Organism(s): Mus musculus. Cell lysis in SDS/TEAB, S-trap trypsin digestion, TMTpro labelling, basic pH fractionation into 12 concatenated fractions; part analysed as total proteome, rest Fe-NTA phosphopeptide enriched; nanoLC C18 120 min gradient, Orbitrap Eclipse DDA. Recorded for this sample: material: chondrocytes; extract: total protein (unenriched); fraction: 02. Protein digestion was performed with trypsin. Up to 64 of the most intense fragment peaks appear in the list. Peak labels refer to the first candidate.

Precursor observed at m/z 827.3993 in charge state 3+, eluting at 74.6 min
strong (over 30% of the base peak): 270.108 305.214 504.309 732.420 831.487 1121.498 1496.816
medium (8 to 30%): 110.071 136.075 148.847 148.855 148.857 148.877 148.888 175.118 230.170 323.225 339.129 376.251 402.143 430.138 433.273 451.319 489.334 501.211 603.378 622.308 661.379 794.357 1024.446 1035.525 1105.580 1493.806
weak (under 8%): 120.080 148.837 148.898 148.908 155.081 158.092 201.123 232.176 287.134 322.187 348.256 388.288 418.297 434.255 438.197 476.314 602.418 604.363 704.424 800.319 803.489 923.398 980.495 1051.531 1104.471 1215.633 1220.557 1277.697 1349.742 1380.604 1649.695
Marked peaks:
mz,ion
175.118,y1 +R
322.187,y2 +F
622.308,y4 +YH
794.357,y6 +GD
923.398,y7 +E
1024.446,y8 +T
1121.498,y9 +P
1220.557,y10 +V
1380.604,y11 +C(+57.02)
1649.695,y14 +PGD
376.251,b1 +(+304.21)-A
433.273,b2 +G
504.309,b3 +A
603.378,b4 +V
732.420,b5 +E
831.487,b6 +V
158.092,y1-NH3
1104.471,y9-NH3
348.256,a1
476.314,a3
704.424,a5
803.489,a6
155.081,internal PG
270.108,internal PGD
430.138,internal PGDC(+57.02)
110.071,immonium H
120.080,immonium F
136.075,immonium Y
305.214,intact tag
Suggested sequence: (+304.21)-AGAVEVPGDC(+57.02)VPTEGDYHFR
Assignment confidence: 99%
Other possibilities: -
Molecular formula: C102[13C]7H163N27[15N]2O35S
Calculated monoisotopic mass: 2479.1763 Da
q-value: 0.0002
Source protein: Obscurin-like protein 1 (Obsl1, D3YYU8)
Position in protein: 572-591
Neutral mass: 2479.176 Da